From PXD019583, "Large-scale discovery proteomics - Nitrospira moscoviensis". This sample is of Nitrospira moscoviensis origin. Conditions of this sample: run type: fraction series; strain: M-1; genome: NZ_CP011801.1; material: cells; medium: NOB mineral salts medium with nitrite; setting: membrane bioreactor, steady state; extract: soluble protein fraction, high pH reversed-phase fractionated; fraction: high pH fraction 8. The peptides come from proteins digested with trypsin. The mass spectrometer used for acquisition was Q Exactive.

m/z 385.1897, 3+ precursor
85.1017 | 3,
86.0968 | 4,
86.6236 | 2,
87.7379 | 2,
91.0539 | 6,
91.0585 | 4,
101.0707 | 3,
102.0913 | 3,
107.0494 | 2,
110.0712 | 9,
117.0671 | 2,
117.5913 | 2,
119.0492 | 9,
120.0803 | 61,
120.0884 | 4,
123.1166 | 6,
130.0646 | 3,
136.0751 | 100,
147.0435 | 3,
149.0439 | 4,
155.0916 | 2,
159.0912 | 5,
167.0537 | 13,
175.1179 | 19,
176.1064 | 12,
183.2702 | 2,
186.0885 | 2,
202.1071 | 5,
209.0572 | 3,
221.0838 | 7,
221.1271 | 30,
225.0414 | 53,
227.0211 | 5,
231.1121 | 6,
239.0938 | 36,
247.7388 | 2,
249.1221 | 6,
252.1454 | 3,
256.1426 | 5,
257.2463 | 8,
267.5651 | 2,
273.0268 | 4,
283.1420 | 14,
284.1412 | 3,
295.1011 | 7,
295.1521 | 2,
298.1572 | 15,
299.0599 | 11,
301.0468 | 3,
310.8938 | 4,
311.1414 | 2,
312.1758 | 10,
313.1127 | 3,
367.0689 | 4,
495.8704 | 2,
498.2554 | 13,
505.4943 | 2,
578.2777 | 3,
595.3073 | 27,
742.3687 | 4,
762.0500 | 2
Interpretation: YFTFPWHR, probability 99%
Modifications: none | Elemental formula: C59H72N14O11 | Share of listed intensity explained: 55% | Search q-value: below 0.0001 | Protein: Novel STAND NTPase 5 domain-containing protein (NITMOv2_0746, A0A0K2G995) | Residues: 117-124 | Species: Nitrospira moscoviensis | Observed mass: 1152.547 Da | Residues the ladder does not order: Y1-F2
Labelled peaks: 110.0712 is imm(H); 120.0803 is imm(F); 136.0751 is imm(Y); 159.0912 is imm(W); 175.1179 is y1; 221.1271 is int. FT-CO; 231.1121 is int. FT-H2O; 249.1221 is int. FT; 283.1420 is a2; 295.1521 is y2-NH3; 298.1572 is y4(2+); 311.1414 is b2; 312.1758 is y2; 498.2554 is y3; 578.2777 is y4-NH3; 595.3073 is y4; 742.3687 is y5